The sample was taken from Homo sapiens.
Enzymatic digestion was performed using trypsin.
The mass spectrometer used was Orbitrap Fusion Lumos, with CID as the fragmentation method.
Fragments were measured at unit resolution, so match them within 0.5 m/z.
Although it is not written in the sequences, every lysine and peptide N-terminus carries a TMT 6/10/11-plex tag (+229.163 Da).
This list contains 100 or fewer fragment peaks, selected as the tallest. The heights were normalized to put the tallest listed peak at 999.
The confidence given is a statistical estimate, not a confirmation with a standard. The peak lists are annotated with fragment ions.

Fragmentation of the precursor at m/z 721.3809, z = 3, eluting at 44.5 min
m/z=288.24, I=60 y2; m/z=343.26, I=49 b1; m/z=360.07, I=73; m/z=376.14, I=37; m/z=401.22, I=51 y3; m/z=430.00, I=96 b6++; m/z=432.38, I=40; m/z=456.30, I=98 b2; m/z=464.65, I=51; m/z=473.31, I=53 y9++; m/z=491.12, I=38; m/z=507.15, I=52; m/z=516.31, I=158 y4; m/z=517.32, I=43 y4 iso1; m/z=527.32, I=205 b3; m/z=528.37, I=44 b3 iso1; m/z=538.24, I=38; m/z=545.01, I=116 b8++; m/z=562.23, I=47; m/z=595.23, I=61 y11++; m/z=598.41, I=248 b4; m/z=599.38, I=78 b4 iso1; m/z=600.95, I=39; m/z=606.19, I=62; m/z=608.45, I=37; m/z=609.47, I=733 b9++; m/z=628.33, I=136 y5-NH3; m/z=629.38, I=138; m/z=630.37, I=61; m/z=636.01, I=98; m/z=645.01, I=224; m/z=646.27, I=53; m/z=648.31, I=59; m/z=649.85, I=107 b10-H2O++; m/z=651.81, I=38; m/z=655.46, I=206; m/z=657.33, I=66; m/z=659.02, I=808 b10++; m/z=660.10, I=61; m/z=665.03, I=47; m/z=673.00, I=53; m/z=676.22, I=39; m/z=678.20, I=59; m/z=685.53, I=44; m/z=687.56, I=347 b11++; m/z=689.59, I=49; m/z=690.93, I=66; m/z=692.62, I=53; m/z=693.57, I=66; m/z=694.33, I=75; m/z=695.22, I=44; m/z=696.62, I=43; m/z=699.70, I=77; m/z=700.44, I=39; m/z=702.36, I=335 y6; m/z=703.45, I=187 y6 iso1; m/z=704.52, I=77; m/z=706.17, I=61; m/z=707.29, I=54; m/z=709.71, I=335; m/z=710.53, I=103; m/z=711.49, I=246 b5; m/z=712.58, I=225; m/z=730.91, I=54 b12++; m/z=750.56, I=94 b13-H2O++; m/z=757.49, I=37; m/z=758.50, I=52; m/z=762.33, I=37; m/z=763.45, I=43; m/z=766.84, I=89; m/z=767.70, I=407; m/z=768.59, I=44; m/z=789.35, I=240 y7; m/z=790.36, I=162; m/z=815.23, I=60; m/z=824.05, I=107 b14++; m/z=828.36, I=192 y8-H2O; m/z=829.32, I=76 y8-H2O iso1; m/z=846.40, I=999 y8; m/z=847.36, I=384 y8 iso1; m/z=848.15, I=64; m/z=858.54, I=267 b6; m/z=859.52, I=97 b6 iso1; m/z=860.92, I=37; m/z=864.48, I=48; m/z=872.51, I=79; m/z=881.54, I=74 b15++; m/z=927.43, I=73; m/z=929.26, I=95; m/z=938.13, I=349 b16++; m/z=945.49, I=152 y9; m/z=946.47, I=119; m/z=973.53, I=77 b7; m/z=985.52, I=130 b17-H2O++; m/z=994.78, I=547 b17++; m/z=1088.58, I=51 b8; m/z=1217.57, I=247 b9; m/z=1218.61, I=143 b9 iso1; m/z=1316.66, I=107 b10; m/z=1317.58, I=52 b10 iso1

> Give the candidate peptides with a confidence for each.
LLAALM[+15.9949]DDEVGSGEDLLR - 0.99

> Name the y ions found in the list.
y2, y3, y4, y6, y7, y8, y9 and y11.

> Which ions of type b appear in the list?
b1, b2, b3, b4, b5, b6, b7, b8, b9, b10, b11, b12, b14, b15, b16 and b17.

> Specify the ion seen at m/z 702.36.
At m/z 702.36 the ion is y6, which denotes the last 6 residues (GEDLLR), charge 1+.